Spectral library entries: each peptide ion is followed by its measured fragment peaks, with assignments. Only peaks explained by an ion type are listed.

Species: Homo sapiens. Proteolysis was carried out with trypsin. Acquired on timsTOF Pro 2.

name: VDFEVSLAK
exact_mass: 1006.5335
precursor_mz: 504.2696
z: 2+
msms:
  418.265: 40  # y4
  491.219: 14  # b4
  495.751: 6  # prec-NH3++
  517.326: 28  # y5
  646.380: 37  # y6
  793.435: 96  # y7
  891.454: 7  # y8-NH3
  908.467: 100  # y8
Conf.: 99%

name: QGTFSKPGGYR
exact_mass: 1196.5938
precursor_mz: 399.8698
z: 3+
msms:
  395.201: 4  # y3
  435.207: 9  # y4-NH3
  452.227: 41  # y4
  456.243: 7  # y8++
  535.275: 7  # y10++
  549.274: 100  # y5
  677.366: 17  # y6
  746.370: 4  # b7
  764.402: 21  # y7
Conf.: 99%